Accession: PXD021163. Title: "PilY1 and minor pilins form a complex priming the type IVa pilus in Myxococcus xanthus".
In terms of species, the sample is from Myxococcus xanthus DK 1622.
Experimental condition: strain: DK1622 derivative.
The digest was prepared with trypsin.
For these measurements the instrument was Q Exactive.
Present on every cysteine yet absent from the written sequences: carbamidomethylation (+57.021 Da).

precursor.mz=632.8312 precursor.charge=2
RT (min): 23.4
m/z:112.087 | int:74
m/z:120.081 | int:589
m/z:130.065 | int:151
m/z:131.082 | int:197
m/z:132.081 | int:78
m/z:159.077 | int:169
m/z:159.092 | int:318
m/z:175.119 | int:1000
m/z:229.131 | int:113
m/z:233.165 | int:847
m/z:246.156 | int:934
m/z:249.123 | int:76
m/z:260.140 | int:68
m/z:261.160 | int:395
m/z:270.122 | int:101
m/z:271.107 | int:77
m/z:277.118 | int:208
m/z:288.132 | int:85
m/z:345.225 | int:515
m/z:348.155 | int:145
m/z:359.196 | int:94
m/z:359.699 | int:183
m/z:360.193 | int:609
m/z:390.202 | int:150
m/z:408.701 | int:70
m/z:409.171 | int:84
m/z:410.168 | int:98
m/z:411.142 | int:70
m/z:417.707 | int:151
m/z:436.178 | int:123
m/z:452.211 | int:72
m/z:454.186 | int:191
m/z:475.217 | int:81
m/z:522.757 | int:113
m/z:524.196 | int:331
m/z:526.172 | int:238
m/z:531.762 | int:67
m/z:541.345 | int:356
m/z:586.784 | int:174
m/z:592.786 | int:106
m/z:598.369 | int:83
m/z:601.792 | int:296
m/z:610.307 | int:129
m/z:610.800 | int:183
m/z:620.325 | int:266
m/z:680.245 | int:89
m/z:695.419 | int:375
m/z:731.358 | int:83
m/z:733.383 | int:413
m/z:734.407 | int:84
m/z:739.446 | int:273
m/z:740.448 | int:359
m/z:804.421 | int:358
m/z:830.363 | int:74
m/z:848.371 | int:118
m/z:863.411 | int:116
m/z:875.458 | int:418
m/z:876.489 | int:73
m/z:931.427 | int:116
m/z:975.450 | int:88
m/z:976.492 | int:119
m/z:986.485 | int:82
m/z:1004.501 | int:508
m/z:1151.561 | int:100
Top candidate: IFEAATGTEVAR (0.99)
Formula: C55H89N15O19
Monoisotopic mass: 1263.6459 Da
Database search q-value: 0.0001
Source protein: Lipoprotein (MXAN_6837, Q1CXB9)
Precursor neutral mass: 1263.648 Da
Matched peaks:
m/z:112.087 | int:74 | ion:immonium R-NH3
m/z:120.081 | int:589 | ion:immonium F
m/z:130.065 | int:151 | ion:none
m/z:131.082 | int:197 | ion:int. TG-CO
m/z:132.081 | int:78 | ion:none
m/z:159.077 | int:169 | ion:int. TG
m/z:159.092 | int:318 | ion:none
m/z:175.119 | int:1000 | ion:y1
m/z:229.131 | int:113 | ion:y2-NH3
m/z:233.165 | int:847 | ion:a2
m/z:246.156 | int:934 | ion:y2
m/z:249.123 | int:76 | ion:int. FE-CO
m/z:260.140 | int:68 | ion:none
m/z:261.160 | int:395 | ion:b2
m/z:270.122 | int:101 | ion:none
m/z:271.107 | int:77 | ion:none
m/z:277.118 | int:208 | ion:int. FE
m/z:288.132 | int:85 | ion:none
m/z:345.225 | int:515 | ion:y3
m/z:348.155 | int:145 | ion:int. FEA
m/z:359.196 | int:94 | ion:none
m/z:359.699 | int:183 | ion:none
m/z:360.193 | int:609 | ion:none
m/z:390.202 | int:150 | ion:b3
m/z:408.701 | int:70 | ion:none
m/z:409.171 | int:84 | ion:none
m/z:410.168 | int:98 | ion:none
m/z:411.142 | int:70 | ion:none
m/z:417.707 | int:151 | ion:none
m/z:436.178 | int:123 | ion:none
m/z:452.211 | int:72 | ion:none
m/z:454.186 | int:191 | ion:none
m/z:475.217 | int:81 | ion:none
m/z:522.757 | int:113 | ion:none
m/z:524.196 | int:331 | ion:none
m/z:526.172 | int:238 | ion:none
m/z:531.762 | int:67 | ion:none
m/z:541.345 | int:356 | ion:none
m/z:586.784 | int:174 | ion:none
m/z:592.786 | int:106 | ion:none
m/z:598.369 | int:83 | ion:none
m/z:601.792 | int:296 | ion:none
m/z:610.307 | int:129 | ion:none
m/z:610.800 | int:183 | ion:none
m/z:620.325 | int:266 | ion:none
m/z:680.245 | int:89 | ion:none
m/z:695.419 | int:375 | ion:none
m/z:731.358 | int:83 | ion:none
m/z:733.383 | int:413 | ion:y7
m/z:734.407 | int:84 | ion:none
m/z:739.446 | int:273 | ion:none
m/z:740.448 | int:359 | ion:none
m/z:804.421 | int:358 | ion:y8
m/z:830.363 | int:74 | ion:none
m/z:848.371 | int:118 | ion:none
m/z:863.411 | int:116 | ion:none
m/z:875.458 | int:418 | ion:y9
m/z:876.489 | int:73 | ion:none
m/z:931.427 | int:116 | ion:none
m/z:975.450 | int:88 | ion:none
m/z:976.492 | int:119 | ion:none
m/z:986.485 | int:82 | ion:y10-H2O
m/z:1004.501 | int:508 | ion:y10
m/z:1151.561 | int:100 | ion:y11